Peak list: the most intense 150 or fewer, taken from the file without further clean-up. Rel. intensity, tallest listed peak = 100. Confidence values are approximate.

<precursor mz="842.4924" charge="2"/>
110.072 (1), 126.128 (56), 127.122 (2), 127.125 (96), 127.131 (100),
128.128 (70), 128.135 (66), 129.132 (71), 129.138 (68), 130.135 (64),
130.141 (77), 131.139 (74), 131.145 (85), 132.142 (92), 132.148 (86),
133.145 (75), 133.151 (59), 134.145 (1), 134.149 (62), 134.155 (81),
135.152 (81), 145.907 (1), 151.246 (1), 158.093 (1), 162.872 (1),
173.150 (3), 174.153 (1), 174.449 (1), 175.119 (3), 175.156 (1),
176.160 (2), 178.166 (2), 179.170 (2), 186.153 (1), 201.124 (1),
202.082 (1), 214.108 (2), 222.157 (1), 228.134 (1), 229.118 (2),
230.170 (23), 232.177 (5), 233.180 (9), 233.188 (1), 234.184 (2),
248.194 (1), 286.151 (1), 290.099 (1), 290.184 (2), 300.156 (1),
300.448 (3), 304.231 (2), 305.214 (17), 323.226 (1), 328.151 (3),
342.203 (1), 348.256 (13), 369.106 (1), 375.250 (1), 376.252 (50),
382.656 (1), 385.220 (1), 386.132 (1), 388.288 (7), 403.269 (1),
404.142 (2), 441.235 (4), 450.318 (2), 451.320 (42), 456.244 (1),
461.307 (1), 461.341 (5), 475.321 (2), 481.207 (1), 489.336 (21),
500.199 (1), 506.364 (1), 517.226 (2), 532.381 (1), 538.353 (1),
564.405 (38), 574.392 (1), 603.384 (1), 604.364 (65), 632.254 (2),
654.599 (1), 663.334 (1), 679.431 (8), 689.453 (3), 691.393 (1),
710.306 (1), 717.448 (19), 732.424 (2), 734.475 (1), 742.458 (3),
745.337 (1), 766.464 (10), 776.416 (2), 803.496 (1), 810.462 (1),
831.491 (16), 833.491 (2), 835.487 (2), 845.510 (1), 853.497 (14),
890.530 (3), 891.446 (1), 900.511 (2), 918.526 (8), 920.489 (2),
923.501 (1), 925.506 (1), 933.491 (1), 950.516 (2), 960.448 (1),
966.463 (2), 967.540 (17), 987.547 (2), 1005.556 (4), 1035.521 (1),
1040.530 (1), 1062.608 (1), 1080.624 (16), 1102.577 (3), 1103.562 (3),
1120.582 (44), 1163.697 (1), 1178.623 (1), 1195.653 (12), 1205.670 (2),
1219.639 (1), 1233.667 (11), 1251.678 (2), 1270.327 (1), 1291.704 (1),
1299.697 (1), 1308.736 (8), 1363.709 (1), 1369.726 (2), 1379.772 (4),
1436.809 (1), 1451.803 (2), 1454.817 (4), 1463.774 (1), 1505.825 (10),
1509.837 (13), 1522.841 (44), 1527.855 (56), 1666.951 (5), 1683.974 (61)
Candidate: (tmtpro)-AIDINSSDIK(tmtpro) (99%)
Modifications: a TMTpro tag on the N-terminus and a TMTpro tag on K10; Molecular formula: C61[13C]14H128N14[15N]4O24; Theoretical neutral mass: 1682.9700 Da; Mass error: +0.1 ppm; Cleavages seen: 9 of 9; Source protein: Protein unc-45 homolog B (UNC45B, Q8IWX7); Location: 69-78; Organism: Homo sapiens; Order not fixed by the main ion series: none
Peak labels: reporter at 127.131, reporter at 127.125, reporter at 132.142, reporter at 132.148, reporter at 131.145, reporter at 135.152, reporter at 134.155, reporter at 130.141, reporter at 133.145, reporter at 131.139, reporter at 129.132, reporter at 128.128, reporter at 129.138, reporter at 128.135, b3 at 604.364, reporter at 130.135, reporter at 134.149, precursor at 1683.974, reporter at 133.151, reporter at 126.128, b1 at 376.252, b8 at 1120.582, y1 at 451.320, y2 at 564.405, b2 at 489.336, b4 at 717.448, y6 at 967.540, cleaved tag at 305.214, b5 at 831.491, y7 at 1080.624, y5 at 853.497, a1 at 348.256, y8 at 1195.653, b9 at 1233.667, y4 at 766.464, y9 at 1308.736, y3 at 679.431, b6 at 918.526, a2 at 461.341, b7 at 1005.556, b8-18 at 1102.577, b8-17 at 1103.562, a4 at 689.453, a6 at 890.530, b6-18 at 900.511, precursor-18^2 at 833.491, b7-18 at 987.547, a9 at 1205.670, NSSD internal at 404.142, y5-18 at 835.487, ID internal at 229.118, reporter at 127.122, y6-17 at 950.516, NS internal at 202.082, a5 at 803.496, y7-18 at 1062.608, IN internal at 228.134, y8-17 at 1178.623, ID-28 internal at 201.124, SSD internal at 290.099, IDI internal at 342.203, y9-17 at 1291.704, reporter at 134.145, IDIN internal at 456.244

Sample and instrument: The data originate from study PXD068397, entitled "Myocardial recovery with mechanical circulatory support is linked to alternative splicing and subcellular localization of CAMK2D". The biological source of the sample is Homo sapiens. Cleaved with trypsin. MS instrument: Q Exactive HF-X. Fragment m/z values are singly charged equivalents where a charge could be assigned, and as recorded otherwise.